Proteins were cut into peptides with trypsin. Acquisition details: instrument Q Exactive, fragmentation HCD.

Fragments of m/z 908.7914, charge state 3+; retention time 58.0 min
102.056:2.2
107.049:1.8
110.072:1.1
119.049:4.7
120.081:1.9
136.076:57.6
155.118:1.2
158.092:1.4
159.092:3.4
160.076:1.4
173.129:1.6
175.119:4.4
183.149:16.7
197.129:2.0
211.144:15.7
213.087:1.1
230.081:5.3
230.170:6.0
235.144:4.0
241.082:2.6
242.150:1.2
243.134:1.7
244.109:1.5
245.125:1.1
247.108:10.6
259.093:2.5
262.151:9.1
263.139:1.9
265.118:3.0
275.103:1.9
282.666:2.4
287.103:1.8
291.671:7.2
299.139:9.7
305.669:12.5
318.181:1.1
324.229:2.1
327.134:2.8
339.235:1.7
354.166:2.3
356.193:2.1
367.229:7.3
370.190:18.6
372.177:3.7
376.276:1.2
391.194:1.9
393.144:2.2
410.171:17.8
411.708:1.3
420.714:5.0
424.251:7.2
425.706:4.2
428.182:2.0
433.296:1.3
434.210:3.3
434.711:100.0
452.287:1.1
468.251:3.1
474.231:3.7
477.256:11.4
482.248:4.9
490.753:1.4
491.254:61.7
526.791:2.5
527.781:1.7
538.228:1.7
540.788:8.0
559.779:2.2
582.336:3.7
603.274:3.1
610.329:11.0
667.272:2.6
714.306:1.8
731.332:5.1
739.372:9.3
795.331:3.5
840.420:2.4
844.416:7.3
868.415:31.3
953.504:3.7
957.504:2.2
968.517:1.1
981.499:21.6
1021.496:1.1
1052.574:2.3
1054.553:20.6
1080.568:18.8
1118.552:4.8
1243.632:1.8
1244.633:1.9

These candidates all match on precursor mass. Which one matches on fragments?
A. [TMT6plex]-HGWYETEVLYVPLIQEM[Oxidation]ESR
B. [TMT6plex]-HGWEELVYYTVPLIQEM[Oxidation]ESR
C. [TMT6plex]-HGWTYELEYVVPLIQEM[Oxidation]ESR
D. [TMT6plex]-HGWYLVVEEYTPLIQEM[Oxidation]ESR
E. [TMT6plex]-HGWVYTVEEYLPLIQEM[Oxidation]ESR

Option B: [TMT6plex]-HGWEELVYYTVPLIQEM[Oxidation]ESR. Matches (b and y ions) = 13 for A, 22 for B, 14 for C, 13 for D and 13 for E.

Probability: 99%
Assigned peaks: 102.056 = imm. E, 110.072 = imm. H, 136.076 = imm. Y, 158.092 = y1-NH3, 159.092 = imm. W, 175.119 = y1, 183.149 = int. PL-CO, 197.129 = int. VP, 211.144 = int. PL, 230.170 = cleaved tag, 235.144 = int. VY-CO, 241.082 = int. EE-H2O, 242.150 = int. IQ, 243.134 = int. EL, 244.109 = int. GW, 245.125 = y2-NH3, 247.108 = int. YT-H2O, 259.093 = int. EE, 262.151 = y2, 263.139 = int. VY, 265.118 = int. YT, 299.139 = int. YY-CO, 305.669 = b3++, 324.229 = int. PLI, 327.134 = int. YY, 339.235 = a1, 354.166 = int. EEL-H2O, 367.229 = b1, 370.190 = b4++, 372.177 = int. EEL, 391.194 = y3, 410.171 = int. YYT-H2O, 424.251 = b2, 425.706 = b5-H2O++, 428.182 = int. YYT, 434.711 = b5++, 452.287 = int. PLIQ, 474.231 = y4-CH4SO, 482.248 = b6-H2O++, 491.254 = b6++, 527.781 = y9-CH4SO++, 538.228 = y4, 540.788 = b7++, 559.779 = y9++, 582.336 = a3, 603.274 = y5-CH4SO, 610.329 = b3, 667.272 = y5, 731.332 = y6-CH4SO, 739.372 = b4, 795.331 = y6, 840.420 = a5, 844.416 = y7-CH4SO, 868.415 = b5, 953.504 = a6, 957.504 = y8-CH4SO, 981.499 = b6, 1021.496 = y8, 1052.574 = a7, 1054.553 = y9-CH4SO, 1080.568 = b7, 1118.552 = y9, 1243.632 = b8, 1244.633 = b8 M+1